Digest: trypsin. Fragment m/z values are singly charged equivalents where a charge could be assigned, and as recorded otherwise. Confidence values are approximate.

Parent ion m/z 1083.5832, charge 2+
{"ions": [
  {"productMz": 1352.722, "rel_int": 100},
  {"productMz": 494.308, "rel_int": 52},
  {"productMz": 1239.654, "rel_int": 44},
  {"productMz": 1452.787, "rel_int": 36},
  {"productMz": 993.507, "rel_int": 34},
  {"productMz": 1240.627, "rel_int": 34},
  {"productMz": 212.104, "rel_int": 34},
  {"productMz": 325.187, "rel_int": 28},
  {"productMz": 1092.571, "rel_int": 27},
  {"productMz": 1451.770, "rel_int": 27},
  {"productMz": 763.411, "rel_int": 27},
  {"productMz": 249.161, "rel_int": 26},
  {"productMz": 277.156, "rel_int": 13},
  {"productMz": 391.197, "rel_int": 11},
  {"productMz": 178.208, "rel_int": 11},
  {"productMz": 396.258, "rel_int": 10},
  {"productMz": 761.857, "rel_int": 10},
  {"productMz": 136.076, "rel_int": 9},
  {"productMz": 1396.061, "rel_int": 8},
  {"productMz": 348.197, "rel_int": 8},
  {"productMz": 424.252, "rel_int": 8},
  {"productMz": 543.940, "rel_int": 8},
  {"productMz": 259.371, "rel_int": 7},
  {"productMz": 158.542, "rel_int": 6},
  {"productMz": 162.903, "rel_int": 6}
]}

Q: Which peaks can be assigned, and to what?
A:
y4	494.308
y7	763.411
y9	993.507
y10	1092.571
y11	1239.654
y12	1352.722
y13	1451.770
b2	277.156
b3	391.197
a2	249.161
int. NP	212.104
int. LNP	325.187
immonium Y	136.076

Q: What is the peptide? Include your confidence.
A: YLNPNLVLFVTEGPDPLHK, confident

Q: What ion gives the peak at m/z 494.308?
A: At m/z 494.308 the ion is y4, which denotes the last 4 residues (PLHK), charge 1+.

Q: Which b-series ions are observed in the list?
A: b2 and b3.

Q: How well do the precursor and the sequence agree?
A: The m/z calculates to 1083.5833, so the error is -0.1 ppm.

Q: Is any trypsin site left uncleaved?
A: No missed sites.